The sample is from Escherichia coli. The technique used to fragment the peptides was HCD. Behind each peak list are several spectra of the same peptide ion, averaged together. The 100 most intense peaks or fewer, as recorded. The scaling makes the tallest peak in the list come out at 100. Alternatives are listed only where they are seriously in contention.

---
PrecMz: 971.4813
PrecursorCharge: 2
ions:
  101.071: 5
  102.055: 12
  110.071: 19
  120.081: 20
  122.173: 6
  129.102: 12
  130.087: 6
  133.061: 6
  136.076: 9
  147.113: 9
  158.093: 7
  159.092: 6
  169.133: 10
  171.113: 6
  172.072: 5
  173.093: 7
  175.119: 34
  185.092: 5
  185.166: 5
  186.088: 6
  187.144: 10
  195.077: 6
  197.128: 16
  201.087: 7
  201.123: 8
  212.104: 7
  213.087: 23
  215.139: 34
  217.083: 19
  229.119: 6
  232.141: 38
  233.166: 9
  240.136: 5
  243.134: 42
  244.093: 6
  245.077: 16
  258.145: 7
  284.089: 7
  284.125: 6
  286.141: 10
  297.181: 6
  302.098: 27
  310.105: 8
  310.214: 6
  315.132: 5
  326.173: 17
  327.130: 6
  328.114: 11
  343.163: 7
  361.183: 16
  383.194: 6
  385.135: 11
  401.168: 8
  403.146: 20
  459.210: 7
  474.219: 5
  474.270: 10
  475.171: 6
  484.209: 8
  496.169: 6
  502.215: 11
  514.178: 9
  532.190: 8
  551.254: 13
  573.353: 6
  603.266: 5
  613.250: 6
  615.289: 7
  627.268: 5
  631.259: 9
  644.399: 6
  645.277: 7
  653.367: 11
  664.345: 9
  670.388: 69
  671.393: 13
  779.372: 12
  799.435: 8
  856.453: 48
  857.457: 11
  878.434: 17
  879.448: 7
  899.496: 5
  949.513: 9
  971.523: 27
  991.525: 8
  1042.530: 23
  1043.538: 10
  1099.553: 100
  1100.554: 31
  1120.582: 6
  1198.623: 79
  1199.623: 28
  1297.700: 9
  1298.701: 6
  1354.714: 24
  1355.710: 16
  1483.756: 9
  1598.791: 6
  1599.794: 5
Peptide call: IETDEGVVGWGEPVIEGR
Estimated probability: 0.99
Chemical formula: C85H132N22O30; Intensity explained: 66%; From protein: D-galactonate dehydratase (dgoD, Q6BF17); Location: 20-37
Annotation: y10 1099.553 | y11 1198.623 | y6 670.388 | y8 856.453 | b2 243.134 | y2 232.141 | a2 215.139 | y1 175.119 | y10+i 1100.554 | y11+i 1199.623 | int DEG 302.098 | y13 1354.714 | y9 1042.530 | int TDEG 403.146 | int TD 217.083 | b3-H2O 326.173 | int DE 245.077 | y3 361.183 | y13+i 1355.710 | int PV 197.128 | y6+i 671.393 | imm. E 102.055 | y8+i 857.457 | y6-NH3 653.367 | y4 474.270 | int EGV 286.141 | int PV-CO 169.133 | y9+i 1043.538 | y14 1483.756 | y12 1297.700 | y7 799.435 | int DEGV 401.168 | b4 459.210 | b6 645.277 | y1-NH3 158.093 | int DEG-H2O 284.089 | int ETDE 475.171 | int GEP 284.125 | int PVI 310.214 | imm. W 159.092 | y15 1598.791 | int GEPV 383.194 | y12+i 1298.701 | y15+i 1599.794 | b6-H2O 627.268